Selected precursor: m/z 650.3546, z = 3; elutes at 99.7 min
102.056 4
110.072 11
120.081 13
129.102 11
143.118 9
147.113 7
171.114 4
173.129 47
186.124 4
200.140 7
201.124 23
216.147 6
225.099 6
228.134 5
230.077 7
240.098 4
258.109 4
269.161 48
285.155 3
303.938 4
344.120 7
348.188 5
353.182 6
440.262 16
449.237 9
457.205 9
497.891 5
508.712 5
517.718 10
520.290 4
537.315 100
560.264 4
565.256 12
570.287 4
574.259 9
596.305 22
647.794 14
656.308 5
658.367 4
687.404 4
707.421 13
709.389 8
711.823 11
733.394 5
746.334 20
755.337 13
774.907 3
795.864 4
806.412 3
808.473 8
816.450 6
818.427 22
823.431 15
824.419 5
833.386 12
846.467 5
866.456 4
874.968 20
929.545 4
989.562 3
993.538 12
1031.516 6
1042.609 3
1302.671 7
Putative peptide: SIISETSNKIDTEIASLK
Match probability: 90%
Precursor error: +2.8 ppm | Matched intensity: 20% | Backbone bonds with an ion: 4 of 17 | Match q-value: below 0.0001 | Order not fixed by the main ion series: S1-I2, E5-L17
Interpreted peaks: y1 147.11, y14 2+ 774.91, y15 2+ 818.43, y16 2+ 874.97, b2 201.12, y1-H2O 129.10, y16-NH3 2+ 866.46, a2 173.13, imm. E 102.06

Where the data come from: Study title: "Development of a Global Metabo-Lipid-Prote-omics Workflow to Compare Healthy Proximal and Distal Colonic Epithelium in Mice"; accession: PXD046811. The sample was taken from Mus musculus. Conditions of this sample: genotype: wild type; health: healthy. For digestion, trypsin was used. For these measurements the instrument was Q Exactive HF-X and fragmentation was done by HCD.